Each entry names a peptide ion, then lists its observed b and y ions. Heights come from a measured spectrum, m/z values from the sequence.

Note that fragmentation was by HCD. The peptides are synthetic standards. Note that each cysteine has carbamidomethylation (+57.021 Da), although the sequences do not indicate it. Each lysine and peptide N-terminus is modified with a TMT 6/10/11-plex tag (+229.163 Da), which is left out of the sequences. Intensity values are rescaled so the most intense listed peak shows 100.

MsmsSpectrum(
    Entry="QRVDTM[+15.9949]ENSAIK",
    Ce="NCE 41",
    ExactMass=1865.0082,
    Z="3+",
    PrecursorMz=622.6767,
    ions=[(245.184,1,"y2 2+"),(257.669,14,"b2 2+"),(307.203,2,"b3 2+"),(358.229,7,"b1"),(364.716,100,"b4 2+"),(376.276,89,"y1"),(415.240,11,"b5 2+"),(488.758,2,"b6 2+"),(489.360,60,"y2"),(514.330,4,"b2"),(553.279,3,"b7 2+"),(560.397,38,"y3"),(610.301,7,"b8 2+"),(613.398,1,"b3"),(627.316,1,"y9 2+"),(647.429,31,"y4"),(653.817,6,"b9 2+"),(689.335,2,"b10 2+"),(728.425,16,"b4"),(761.472,18,"y5"),(829.473,4,"b5"),(890.514,7,"y6"),(1490.747,3,"b11")]
)

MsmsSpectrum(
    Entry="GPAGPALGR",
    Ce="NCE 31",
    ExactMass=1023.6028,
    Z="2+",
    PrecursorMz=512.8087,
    ions=[(175.119,3,"y1"),(287.192,2,"b1"),(512.303,15,"b4"),(513.314,100,"y5"),(680.393,4,"b6"),(738.426,3,"y8"),(793.477,2,"b7"),(850.498,2,"b8")]
)

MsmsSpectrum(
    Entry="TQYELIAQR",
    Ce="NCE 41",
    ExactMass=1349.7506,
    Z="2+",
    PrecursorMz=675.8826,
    ions=[(175.119,66,"y1"),(303.178,9,"y2"),(331.218,26,"b1"),(374.215,14,"y3"),(459.276,39,"b2"),(487.299,9,"y4"),(600.383,21,"y5"),(622.340,30,"b3"),(729.425,7,"y6"),(751.382,100,"b4"),(864.466,48,"b5"),(892.489,9,"y7"),(977.551,11,"b6"),(1020.547,9,"y8"),(1048.588,3,"b7")]
)

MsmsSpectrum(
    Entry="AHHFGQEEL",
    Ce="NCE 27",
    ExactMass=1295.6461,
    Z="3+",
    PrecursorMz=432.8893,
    ions=[(132.102,32,"y1"),(288.166,11,"b3 2+"),(301.207,2,"b1"),(361.700,12,"b4 2+"),(390.211,13,"b5 2+"),(438.266,13,"b2"),(454.240,58,"b6 2+"),(518.762,100,"b7 2+"),(575.325,13,"b3"),(583.283,75,"b8 2+"),(722.394,6,"b4"),(779.415,3,"b5")]
)

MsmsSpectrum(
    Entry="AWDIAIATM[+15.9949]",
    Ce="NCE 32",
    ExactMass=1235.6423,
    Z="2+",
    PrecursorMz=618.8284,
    ions=[(166.053,54,"y1"),(267.101,29,"y2"),(301.207,3,"b1"),(338.138,8,"y3"),(451.222,1,"y4"),(487.287,3,"b2"),(602.314,26,"b3"),(715.398,29,"b4"),(786.435,100,"b5"),(899.519,47,"b6"),(970.556,26,"b7"),(1071.604,7,"b8")]
)

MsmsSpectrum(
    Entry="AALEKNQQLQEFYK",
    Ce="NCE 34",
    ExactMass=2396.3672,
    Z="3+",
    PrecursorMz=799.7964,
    ions=[(301.207,27,"b1"),(372.244,22,"b2"),(376.276,42,"y1"),(485.328,13,"b3"),(486.318,13,"b5 2+"),(539.339,37,"y2"),(543.340,17,"b6 2+"),(607.369,38,"b7 2+"),(614.371,21,"b4"),(671.398,100,"b8 2+"),(686.407,39,"y3"),(727.940,45,"b9 2+"),(791.969,54,"b10 2+"),(815.450,39,"y4"),(856.491,41,"b11 2+"),(892.509,10,"y10 2+"),(930.025,19,"b12 2+"),(943.509,31,"y5"),(957.030,7,"y11 2+"),(1011.557,9,"b13 2+"),(1013.572,7,"y12 2+"),(1049.091,12,"y13 2+"),(1056.593,23,"y6"),(1184.651,7,"y7"),(1341.789,3,"b8"),(1426.753,4,"y9")]
)